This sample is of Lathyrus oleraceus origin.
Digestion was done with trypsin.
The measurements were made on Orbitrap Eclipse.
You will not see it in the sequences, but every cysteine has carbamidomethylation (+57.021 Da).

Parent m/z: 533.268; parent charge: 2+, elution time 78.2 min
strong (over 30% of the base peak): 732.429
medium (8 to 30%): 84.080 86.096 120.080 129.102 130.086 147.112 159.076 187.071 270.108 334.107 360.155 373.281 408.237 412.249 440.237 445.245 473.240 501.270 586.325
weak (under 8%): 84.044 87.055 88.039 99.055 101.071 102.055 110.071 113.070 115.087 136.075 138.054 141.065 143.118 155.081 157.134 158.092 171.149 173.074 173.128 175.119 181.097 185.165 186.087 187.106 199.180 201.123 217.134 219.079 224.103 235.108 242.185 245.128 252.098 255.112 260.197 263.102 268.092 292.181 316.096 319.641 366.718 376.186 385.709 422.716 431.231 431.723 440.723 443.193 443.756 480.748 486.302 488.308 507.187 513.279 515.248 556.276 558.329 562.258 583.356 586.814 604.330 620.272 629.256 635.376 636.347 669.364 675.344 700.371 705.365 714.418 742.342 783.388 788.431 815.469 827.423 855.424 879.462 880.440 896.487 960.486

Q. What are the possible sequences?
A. DAM[Oxidation]PFDLLK, near certain, 99%

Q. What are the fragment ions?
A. 732.43: y6, 360.16: int PFD, 473.24: int PFDL, 159.08: a2, 408.24: y7-CH4SO²⁺, 86.10: imm L/I, 501.27: precursor-CH4SO²⁺, 334.11: b3, 147.11: y1, 187.07: b2, 129.10: y1-H2O, 270.11: b3-CH4SO, 120.08: imm F, 586.33: int PFDLL, 84.08: imm K-NH3, 130.09: y1-NH3, 440.24: y7²⁺, 373.28: y3, 879.46: y7, 488.31: y4, 635.38: y5, 366.72: y6²⁺, 260.20: y2, 815.47: y7-CH4SO, 316.10: b3-H2O, 855.42: b8-CH4SO, 88.04: a1, 714.42: y6-H2O, 742.34: b7-CH4SO, 217.13: int PF-CO, 629.26: b6-CH4SO, 245.13: int PF, 376.19: int FDL, 431.23: y7-H2O²⁺, 219.08: int AM[Oxidation], 431.72: y7-NH3²⁺, 242.19: y2-H2O, 235.11: int FD-CO, 507.19: int M[Oxidation]PFD, 263.10: int FD

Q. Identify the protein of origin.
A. Lycopene epsilon cyclase (KIW84_013864, A0A9D5GYP2, Pisum sativum), residues 333 to 341.

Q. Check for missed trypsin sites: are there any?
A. No site was missed.